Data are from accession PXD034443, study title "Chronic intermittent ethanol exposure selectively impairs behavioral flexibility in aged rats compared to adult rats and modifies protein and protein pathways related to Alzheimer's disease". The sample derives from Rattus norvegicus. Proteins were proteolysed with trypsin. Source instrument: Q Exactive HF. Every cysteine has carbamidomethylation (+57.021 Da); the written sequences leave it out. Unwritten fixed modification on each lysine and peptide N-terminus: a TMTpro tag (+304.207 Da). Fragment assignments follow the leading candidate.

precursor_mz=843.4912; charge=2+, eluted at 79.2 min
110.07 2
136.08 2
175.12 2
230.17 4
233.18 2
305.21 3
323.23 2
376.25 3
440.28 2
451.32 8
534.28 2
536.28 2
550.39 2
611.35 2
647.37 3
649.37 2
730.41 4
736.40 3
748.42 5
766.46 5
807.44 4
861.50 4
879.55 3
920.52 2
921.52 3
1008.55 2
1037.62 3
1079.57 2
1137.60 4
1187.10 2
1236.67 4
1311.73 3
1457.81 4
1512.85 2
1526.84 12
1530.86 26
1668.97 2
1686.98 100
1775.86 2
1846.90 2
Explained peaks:
| m/z | ion |
|---|---|
| 451.32 | y1 +K |
| 550.39 | y2 +V |
| 766.46 | y4 +SE |
| 879.55 | y5 +L |
| 1037.62 | y7 +SA |
| 376.25 | b1 +A |
| 536.28 | b2 +C |
| 649.37 | b3 +L |
| 736.40 | b4 +S |
| 807.44 | b5 +A |
| 920.52 | b6 +L |
| 305.21 | cleaved tag |
Hits:
  ACLSALSEVK [secure]
Mods: only the fixed ones | Error: -0.0 ppm | Cleavages seen: 8 of 9 | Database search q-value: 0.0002 | Neutral mass: 1684.968 Da | Residues whose order the peaks leave open: S7-E8